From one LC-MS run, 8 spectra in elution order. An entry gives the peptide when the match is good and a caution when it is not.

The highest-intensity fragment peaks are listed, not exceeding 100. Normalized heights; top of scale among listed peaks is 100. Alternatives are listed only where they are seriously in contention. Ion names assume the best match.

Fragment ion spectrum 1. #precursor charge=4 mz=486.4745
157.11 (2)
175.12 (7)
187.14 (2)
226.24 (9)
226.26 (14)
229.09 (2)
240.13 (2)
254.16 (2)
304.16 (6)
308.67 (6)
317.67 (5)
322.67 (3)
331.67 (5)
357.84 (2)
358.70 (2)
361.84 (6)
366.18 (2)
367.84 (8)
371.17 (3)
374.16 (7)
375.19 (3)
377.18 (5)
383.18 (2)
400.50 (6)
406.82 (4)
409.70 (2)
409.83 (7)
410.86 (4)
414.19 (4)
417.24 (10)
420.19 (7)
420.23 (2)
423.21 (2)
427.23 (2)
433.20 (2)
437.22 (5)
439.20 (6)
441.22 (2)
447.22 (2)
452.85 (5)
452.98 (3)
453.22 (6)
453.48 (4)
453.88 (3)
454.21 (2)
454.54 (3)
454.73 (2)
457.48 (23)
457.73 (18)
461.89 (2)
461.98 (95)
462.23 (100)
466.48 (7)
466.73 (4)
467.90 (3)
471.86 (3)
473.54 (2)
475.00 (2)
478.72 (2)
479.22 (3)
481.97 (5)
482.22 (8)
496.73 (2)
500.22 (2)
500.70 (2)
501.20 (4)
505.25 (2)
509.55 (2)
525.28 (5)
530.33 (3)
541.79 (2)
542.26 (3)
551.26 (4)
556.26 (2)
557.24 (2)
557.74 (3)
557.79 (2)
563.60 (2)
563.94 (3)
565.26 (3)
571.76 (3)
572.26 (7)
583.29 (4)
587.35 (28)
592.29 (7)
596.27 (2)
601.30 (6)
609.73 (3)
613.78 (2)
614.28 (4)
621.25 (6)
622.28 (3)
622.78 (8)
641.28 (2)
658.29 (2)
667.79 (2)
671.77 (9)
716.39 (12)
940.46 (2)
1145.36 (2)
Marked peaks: 175.12 [y1], 304.16 [y2], 417.24 [y3], 530.33 [y4], 587.35 [y5], 716.39 [y6], 358.70 [y6^2+], 427.23 [y7^2+], 641.28 [y11^2+], 473.54 [y12^3+], 596.27 [y16^3+], 254.16 [b2], 525.28 [b5], 331.67 [b6^2+], 409.83 [b11^3+], 452.85 [b12^3+], 471.86 [b13^3+], 509.55 [b14^3+], 157.11 [y1-H2O], 462.23 [y8-NH3^2+], 505.25 [y9-H2O^2+], 592.29 [y11-H3PO4^2+], 420.23 [b4-H2O], 322.67 [b6-H2O^2+], 366.18 [b7-H3PO4^2+], 409.70 [b8-H3PO4^2+], 496.73 [b10-H3PO4^2+], 565.26 [b11-H3PO4^2+], 658.29 [b13-H3PO4^2+], 461.98 [precursor-H3PO4^4+], 481.97 [precursor-H2O^4+], 482.22 [precursor-NH3^4+]
Top candidate: RPPSSHS(+79.97)SSSHEGLLER
ID confidence: 55%
Competing matches: RPPSSHS(+79.97)SSSHEGLIER - 25%; RPPSSHSS(+79.97)SSHEGLIER - 5%; RPPSSHSSS(+79.97)SHEGLIER - 5%

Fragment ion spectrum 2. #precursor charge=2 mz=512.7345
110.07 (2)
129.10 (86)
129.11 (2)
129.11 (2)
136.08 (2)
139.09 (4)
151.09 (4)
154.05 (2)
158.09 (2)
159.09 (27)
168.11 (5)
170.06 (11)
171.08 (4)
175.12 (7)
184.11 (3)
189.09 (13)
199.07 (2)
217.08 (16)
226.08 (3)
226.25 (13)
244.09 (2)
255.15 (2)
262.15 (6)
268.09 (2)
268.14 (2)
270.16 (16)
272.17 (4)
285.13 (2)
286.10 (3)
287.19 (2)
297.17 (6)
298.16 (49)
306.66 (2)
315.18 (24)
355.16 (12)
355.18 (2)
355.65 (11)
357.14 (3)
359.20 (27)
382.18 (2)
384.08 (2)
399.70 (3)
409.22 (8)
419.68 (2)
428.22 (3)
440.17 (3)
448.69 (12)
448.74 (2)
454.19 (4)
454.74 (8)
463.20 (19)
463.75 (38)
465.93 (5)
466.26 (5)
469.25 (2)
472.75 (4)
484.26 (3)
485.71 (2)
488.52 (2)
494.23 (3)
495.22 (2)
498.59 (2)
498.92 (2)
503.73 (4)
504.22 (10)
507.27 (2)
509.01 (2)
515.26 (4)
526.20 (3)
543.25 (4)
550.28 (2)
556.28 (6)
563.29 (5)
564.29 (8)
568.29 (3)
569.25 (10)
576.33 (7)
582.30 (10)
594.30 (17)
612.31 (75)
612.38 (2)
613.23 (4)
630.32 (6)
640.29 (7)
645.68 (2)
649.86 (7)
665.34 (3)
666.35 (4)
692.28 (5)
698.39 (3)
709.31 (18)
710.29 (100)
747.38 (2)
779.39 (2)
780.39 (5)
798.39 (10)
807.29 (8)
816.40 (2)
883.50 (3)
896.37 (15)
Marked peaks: 175.12 [y1], 262.15 [y2], 359.20 [y3], 526.20 [y4], 613.23 [y5], 710.29 [y6], 355.65 [y6^2+], 896.37 [y7], 448.69 [y7^2+], 315.18 [b2], 158.09 [y1-NH3], 428.22 [y4-H3PO4], 515.26 [y5-H3PO4], 612.31 [y6-H3PO4], 692.28 [y6-H2O], 306.66 [y6-H3PO4^2+], 798.39 [y7-H3PO4], 399.70 [y7-H3PO4^2+], 440.17 [y7-NH3^2+], 297.17 [b2-H2O], 298.16 [b2-NH3], 568.29 [b5-H3PO4], 665.34 [b6-H3PO4], 287.19 [a2], 463.75 [precursor-H3PO4^2+], 503.73 [precursor-H2O^2+], 504.22 [precursor-NH3^2+], 159.09 [imm W]
Top candidate: KWPSS(+79.97)PSR
ID confidence: 98%

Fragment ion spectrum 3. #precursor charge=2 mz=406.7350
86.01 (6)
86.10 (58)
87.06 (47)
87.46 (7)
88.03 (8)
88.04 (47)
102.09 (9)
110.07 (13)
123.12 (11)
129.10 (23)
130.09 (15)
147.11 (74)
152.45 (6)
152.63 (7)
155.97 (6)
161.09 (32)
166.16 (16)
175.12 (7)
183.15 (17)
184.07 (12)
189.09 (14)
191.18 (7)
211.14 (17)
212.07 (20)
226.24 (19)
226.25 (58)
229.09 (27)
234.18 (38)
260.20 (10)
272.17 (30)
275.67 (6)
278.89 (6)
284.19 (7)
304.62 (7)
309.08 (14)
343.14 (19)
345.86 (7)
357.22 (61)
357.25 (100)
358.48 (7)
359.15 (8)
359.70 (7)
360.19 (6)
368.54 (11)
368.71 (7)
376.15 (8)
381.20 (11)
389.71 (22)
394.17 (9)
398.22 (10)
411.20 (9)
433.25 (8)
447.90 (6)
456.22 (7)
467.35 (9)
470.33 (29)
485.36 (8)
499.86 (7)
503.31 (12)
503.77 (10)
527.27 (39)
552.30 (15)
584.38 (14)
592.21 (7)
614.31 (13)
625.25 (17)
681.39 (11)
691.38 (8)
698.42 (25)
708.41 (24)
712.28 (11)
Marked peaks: 147.11 [y1], 260.20 [y2], 357.25 [y3], 470.33 [y4], 584.38 [y5], 698.42 [y6], 229.09 [b2], 343.14 [b3], 456.22 [b4], 129.10 [y1-H2O], 130.09 [y1-NH3], 681.39 [y6-NH3], 212.07 [b2-NH3], 87.06 [a1], 398.22 [precursor-NH3^2+], 86.10 [imm L/I]
Top candidate: NNNIPIK
ID confidence: 99%

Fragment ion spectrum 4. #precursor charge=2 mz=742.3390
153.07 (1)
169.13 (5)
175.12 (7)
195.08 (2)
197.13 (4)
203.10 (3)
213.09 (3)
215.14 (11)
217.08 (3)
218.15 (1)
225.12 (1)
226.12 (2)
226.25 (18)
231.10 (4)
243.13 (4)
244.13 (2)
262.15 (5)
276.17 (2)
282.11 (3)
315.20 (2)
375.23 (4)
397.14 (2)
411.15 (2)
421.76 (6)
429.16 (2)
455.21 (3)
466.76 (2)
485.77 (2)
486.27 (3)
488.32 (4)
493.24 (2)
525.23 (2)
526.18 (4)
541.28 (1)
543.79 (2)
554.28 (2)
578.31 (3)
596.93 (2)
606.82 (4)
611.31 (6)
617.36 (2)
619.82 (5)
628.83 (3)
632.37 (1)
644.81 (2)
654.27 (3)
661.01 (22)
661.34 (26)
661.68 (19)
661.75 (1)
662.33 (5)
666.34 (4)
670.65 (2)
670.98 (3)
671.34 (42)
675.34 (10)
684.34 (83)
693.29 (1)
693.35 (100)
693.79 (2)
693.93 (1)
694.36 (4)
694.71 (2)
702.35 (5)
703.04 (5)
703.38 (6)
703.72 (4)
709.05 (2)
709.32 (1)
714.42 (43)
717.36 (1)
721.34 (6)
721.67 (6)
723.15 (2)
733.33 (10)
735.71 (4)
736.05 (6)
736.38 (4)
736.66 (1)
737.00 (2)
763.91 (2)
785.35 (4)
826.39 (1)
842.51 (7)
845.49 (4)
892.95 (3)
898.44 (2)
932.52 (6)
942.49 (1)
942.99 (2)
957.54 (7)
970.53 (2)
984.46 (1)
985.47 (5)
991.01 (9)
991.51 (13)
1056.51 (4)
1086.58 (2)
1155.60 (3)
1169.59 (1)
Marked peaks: 175.12 [y1], 262.15 [y2], 375.23 [y3], 488.32 [y4], 617.36 [y5], 714.42 [y6], 842.51 [y7], 421.76 [y7^2+], 957.54 [y8], 1086.58 [y9], 543.79 [y9^2+], 231.10 [b2], 1155.60 [y10-H3PO4], 578.31 [y10-H3PO4^2+], 628.83 [y11-H3PO4^2+], 213.09 [b2-H2O], 429.16 [b4-H3PO4], 203.10 [a2], 693.35 [precursor-H3PO4^2+], 733.33 [precursor-H2O^2+]
Top candidate: (+42.01)-STS(+79.97)EDKPEIISR
ID confidence: 98%

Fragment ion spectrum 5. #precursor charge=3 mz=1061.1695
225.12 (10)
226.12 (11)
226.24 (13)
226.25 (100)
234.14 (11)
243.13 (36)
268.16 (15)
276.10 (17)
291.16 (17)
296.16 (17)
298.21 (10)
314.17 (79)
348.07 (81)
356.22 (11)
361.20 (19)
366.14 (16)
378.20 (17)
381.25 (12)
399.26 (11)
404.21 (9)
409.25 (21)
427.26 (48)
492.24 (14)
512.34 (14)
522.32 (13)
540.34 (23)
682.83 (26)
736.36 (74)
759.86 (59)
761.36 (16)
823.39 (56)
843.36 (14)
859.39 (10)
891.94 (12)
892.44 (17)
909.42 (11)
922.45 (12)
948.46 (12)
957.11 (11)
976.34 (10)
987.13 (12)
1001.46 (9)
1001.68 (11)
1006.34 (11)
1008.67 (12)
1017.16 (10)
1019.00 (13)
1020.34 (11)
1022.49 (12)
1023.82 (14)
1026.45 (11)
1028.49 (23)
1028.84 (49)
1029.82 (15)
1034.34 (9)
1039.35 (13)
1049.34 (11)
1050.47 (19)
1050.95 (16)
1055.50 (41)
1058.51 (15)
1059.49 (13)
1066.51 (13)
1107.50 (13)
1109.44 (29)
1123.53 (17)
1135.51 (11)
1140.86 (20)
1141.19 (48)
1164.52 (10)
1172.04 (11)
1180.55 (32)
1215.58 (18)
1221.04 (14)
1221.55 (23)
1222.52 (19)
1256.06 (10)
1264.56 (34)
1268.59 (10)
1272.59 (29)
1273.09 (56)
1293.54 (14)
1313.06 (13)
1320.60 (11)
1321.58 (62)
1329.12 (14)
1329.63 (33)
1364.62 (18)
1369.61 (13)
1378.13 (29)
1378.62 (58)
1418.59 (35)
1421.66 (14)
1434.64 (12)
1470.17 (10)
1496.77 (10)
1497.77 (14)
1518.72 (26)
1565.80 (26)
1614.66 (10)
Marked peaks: 291.16 [y3], 378.20 [y4], 492.24 [y5], 736.36 [y7], 823.39 [y8], 922.45 [y9], 1066.51 [y11], 1123.53 [y12], 1180.55 [y13], 1364.62 [y15], 682.83 [y15^2+], 1421.66 [y16], 1518.72 [y17], 759.86 [y17^2+], 843.36 [y18^2+], 1050.47 [y21^2+], 1221.04 [y24^2+], 1264.56 [y25^2+], 1321.58 [y26^2+], 1378.13 [y27^2+], 1434.64 [y28^2+], 1470.17 [y29^2+], 243.13 [b2], 314.17 [b3], 427.26 [b4], 540.34 [b5], 1496.77 [b13], 909.42 [b16^2+], 1001.46 [b18^2+], 1058.51 [b20^2+], 1172.04 [y24-H3PO4^2+], 1215.58 [y25-H3PO4^2+], 1256.06 [y25-NH3^2+], 1272.59 [y26-H3PO4^2+], 1313.06 [y26-NH3^2+], 1329.12 [y27-H3PO4^2+], 1369.61 [y27-NH3^2+], 225.12 [b2-H2O], 296.16 [b3-H2O], 409.25 [b4-H2O], 522.32 [b5-H2O], 1565.80 [b14-H3PO4], 399.26 [a4], 512.34 [a5], 1028.49 [precursor-H3PO4^3+], 1055.50 [precursor-NH3^3+], 298.21 [LAL internal], 1221.55 [y24^2+ M+1], 1273.09 [y26-H3PO4^2+ M+1], 1497.77 [b13 M+1]
Top candidate: ELALLNSNNLREES(+79.97)PGPSGGGSVSPFNSSGK
ID confidence: 99%

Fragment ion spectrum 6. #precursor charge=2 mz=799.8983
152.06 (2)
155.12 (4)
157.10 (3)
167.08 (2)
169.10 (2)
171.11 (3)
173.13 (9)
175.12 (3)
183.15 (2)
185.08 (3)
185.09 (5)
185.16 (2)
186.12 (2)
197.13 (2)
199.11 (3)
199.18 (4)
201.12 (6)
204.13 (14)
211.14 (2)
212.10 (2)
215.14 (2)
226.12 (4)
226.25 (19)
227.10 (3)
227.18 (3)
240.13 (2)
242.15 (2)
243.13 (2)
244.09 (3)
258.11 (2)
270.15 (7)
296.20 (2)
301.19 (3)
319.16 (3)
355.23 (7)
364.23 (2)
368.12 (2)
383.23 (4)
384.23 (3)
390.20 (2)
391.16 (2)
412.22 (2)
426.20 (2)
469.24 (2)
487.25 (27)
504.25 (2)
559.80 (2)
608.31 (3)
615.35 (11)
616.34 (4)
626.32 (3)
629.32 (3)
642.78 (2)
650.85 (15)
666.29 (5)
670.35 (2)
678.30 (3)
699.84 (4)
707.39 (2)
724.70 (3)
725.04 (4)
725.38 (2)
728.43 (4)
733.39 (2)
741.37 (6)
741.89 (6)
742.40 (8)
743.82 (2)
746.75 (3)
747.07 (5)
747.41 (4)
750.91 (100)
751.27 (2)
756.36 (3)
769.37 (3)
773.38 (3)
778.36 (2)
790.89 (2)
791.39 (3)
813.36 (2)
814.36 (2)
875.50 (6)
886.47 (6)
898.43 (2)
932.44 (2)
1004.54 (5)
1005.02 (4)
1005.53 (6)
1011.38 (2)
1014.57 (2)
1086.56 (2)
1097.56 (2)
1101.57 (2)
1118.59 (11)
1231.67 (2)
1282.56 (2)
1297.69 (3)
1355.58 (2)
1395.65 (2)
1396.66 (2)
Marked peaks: 204.13 [y2], 319.16 [y3], 390.20 [y4], 487.25 [y5], 615.35 [y6], 728.43 [y7], 875.50 [y8], 1004.54 [y9], 1118.59 [y10], 559.80 [y10^2+], 1231.67 [y11], 616.34 [y11^2+], 699.84 [y12^2+], 201.12 [b2], 368.12 [b3], 1395.65 [b12], 186.12 [y2-H2O], 469.24 [y5-H2O], 650.85 [y12-H3PO4^2+], 707.39 [y13-H3PO4^2+], 270.15 [b3-H3PO4], 383.23 [b4-H3PO4], 626.32 [b6-H3PO4], 773.38 [b7-H3PO4], 886.47 [b8-H3PO4], 1014.57 [b9-H3PO4], 1297.69 [b12-H3PO4], 173.13 [a2], 750.91 [precursor-H3PO4^2+], 790.89 [precursor-H2O^2+], 791.39 [precursor-NH3^2+], 169.10 [PA internal], 244.09 [NE internal], 391.16 [NEF internal], 412.22 [KPAD internal], 504.25 [INEF internal], 1396.66 [b12 M+1]
Top candidate: SLS(+79.97)INEFLKPADGK
ID confidence: 99%

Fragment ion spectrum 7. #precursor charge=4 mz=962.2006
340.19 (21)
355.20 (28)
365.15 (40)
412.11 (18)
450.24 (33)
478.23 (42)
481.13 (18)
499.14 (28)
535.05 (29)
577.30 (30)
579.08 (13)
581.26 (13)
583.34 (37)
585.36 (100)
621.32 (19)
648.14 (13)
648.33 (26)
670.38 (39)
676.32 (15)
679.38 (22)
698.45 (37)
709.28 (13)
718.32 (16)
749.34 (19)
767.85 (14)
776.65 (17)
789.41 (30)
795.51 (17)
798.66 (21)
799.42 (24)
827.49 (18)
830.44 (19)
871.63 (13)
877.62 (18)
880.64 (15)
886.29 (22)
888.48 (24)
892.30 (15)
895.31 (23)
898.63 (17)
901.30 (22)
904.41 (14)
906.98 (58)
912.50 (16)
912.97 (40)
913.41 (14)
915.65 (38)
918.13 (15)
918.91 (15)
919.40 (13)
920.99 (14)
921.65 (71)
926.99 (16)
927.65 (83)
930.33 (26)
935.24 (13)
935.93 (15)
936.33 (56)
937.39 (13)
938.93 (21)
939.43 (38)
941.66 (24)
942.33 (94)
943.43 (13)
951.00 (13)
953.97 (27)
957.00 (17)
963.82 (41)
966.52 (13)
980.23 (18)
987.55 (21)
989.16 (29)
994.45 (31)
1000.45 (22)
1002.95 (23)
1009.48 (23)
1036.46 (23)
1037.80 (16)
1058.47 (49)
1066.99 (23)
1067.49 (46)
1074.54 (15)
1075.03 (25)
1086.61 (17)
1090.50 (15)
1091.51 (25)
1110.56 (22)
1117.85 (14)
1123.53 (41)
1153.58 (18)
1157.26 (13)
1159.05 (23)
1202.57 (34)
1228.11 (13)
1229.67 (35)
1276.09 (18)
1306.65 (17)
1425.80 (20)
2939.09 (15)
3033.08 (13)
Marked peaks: 749.34 [y6], 718.32 [y12^2+], 767.85 [y13^2+], 938.93 [y16^2+], 1002.95 [y17^2+], 1066.99 [y18^2+], 1123.53 [y19^2+], 1159.05 [y20^2+], 1202.57 [y21^2+], 1276.09 [y22^2+], 1037.80 [y27^3+], 1090.50 [y29^3+], 365.15 [b3], 478.23 [b4], 577.30 [b5], 648.33 [b6], 953.97 [y17-H3PO4^2+], 994.45 [y17-NH3^2+], 1058.47 [y18-NH3^2+], 1074.54 [y19-H3PO4^2+], 1153.58 [y21-H3PO4^2+], 830.44 [b8-H2O], 450.24 [a4], 939.43 [y16^2+ M+1], 1067.49 [y18^2+ M+1], 1075.03 [y19-H3PO4^2+ M+1]
Top candidate: YSNIVASIC(+57.02)EGTFSALQQDQVVANEKEDS(+79.97)QGHIK
ID confidence: 90%

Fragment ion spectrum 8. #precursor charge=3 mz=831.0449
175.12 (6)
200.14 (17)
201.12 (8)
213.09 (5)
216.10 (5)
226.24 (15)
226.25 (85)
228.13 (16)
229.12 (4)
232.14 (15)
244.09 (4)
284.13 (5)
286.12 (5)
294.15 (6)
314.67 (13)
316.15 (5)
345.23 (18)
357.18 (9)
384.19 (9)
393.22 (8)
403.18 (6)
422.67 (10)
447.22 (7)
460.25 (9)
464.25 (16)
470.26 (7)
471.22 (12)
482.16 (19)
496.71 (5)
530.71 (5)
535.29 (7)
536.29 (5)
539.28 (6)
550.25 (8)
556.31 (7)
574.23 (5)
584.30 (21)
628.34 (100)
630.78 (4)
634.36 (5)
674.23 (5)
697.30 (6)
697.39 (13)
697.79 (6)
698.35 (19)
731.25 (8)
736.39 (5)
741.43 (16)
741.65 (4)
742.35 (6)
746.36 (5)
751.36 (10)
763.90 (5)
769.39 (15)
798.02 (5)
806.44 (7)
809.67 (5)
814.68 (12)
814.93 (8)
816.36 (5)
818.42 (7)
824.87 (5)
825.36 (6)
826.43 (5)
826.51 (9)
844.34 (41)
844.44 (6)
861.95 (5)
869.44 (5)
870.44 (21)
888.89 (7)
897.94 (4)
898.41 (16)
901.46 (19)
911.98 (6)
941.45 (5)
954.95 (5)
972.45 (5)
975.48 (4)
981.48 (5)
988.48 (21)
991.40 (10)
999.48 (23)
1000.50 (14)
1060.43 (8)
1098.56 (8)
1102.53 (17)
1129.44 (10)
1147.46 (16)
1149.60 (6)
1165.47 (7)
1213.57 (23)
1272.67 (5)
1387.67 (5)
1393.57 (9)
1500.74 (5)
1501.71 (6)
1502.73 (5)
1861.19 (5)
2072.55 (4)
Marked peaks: 294.15 [y2], 393.22 [y3], 464.25 [y4], 535.29 [y5], 698.35 [y6], 769.39 [y7], 870.44 [y8], 999.48 [y9], 1098.56 [y10], 1213.57 [y11], 1500.74 [y14], 674.23 [b6], 731.25 [b7], 844.34 [b8], 422.67 [b8^2+], 991.40 [b9], 1165.47 [b11], 1393.57 [b13], 697.30 [b13^2+], 634.36 [y6-CH4SO], 806.44 [y8-CH4SO], 981.48 [y9-H2O], 742.35 [y14-NH3^2+], 746.36 [b8-H3PO4], 1060.43 [b10-H2O], 530.71 [b10-H2O^2+], 1147.46 [b11-H2O], 574.23 [b11-H2O^2+], 630.78 [b12-H2O^2+], 825.36 [precursor-NH3^3+], 316.15 [SID internal], 403.18 [SSID internal]
Top candidate: HNSS(+79.97)PAGLFSSIDVETAYAAVM(+15.99)K
ID confidence: 80%
Competing matches: HNS(+79.97)SPAGLFSSIDVETAYAAVM(+15.99)K - 20%
Positional isomers that this scan does not fully resolve.

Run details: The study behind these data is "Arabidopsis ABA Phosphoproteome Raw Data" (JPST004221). Sample species: Arabidopsis thaliana. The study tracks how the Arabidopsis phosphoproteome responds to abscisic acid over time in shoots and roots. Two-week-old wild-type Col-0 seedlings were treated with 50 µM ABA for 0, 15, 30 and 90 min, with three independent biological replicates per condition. Recorded for this sample: strain: Col-0; genotype: wild type; material: shoot; treatment: abscisic acid (ABA); dose: 50 µM; time: 90 min; extract: phosphopeptide enrichment (HAMMOC). The enzyme used for digestion was trypsin. Instrument used: Q Exactive. Fragmentation used: HCD.